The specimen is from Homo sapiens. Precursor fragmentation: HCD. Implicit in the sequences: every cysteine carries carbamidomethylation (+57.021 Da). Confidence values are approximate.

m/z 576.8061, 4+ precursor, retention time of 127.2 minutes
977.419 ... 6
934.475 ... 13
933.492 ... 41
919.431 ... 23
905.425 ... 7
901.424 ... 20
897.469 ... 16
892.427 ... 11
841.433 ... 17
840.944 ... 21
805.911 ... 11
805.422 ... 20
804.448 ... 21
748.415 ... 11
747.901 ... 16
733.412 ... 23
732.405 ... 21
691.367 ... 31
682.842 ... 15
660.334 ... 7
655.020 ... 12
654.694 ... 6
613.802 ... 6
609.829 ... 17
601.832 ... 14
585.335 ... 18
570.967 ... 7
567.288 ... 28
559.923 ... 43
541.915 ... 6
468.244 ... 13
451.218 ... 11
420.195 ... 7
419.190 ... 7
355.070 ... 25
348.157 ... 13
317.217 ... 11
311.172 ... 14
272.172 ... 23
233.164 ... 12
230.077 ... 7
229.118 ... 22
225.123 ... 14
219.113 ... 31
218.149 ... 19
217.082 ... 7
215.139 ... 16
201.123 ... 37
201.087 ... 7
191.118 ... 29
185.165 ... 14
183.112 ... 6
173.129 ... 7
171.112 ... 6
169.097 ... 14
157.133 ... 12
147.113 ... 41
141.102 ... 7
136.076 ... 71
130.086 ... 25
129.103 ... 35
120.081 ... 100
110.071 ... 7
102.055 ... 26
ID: IDNPALADIYTEHAHQVVVAK
ID confidence: 99%
Mods: none | Molecular formula: C103H162N28O32 | Calculated mass: 2303.1910 Da | Taxon: Homo sapiens
What each peak is:
977.419 ... 6 n/a
934.475 ... 13 n/a
933.492 ... 41 n/a
919.431 ... 23 n/a
905.425 ... 7 n/a
901.424 ... 20 n/a
897.469 ... 16 y16(2+)
892.427 ... 11 n/a
841.433 ... 17 n/a
840.944 ... 21 y15(2+)
805.911 ... 11 n/a
805.422 ... 20 y14(2+)
804.448 ... 21 n/a
748.415 ... 11 n/a
747.901 ... 16 y13(2+)
733.412 ... 23 n/a
732.405 ... 21 n/a
691.367 ... 31 y12(2+)
682.842 ... 15 y12-NH3(2+)
660.334 ... 7 n/a
655.020 ... 12 n/a
654.694 ... 6 y18(3+)
613.802 ... 6 n/a
609.829 ... 17 y11(2+)
601.832 ... 14 n/a
585.335 ... 18 n/a
570.967 ... 7 n/a
567.288 ... 28 n/a
559.923 ... 43 n/a
541.915 ... 6 n/a
468.244 ... 13 PALAD internal
451.218 ... 11 n/a
420.195 ... 7 n/a
419.190 ... 7 n/a
355.070 ... 25 n/a
348.157 ... 13 n/a
317.217 ... 11 y3
311.172 ... 14 n/a
272.172 ... 23 n/a
233.164 ... 12 n/a
230.077 ... 7 n/a
229.118 ... 22 b2
225.123 ... 14 n/a
219.113 ... 31 n/a
218.149 ... 19 y2
217.082 ... 7 n/a
215.139 ... 16 n/a
201.123 ... 37 a2
201.087 ... 7 n/a
191.118 ... 29 n/a
185.165 ... 14 n/a
183.112 ... 6 n/a
173.129 ... 7 n/a
171.112 ... 6 n/a
169.097 ... 14 n/a
157.133 ... 12 n/a
147.113 ... 41 y1
141.102 ... 7 n/a
136.076 ... 71 imm. Y
130.086 ... 25 y1-NH3
129.103 ... 35 y1-H2O
120.081 ... 100 n/a
110.071 ... 7 imm. H
102.055 ... 26 imm. E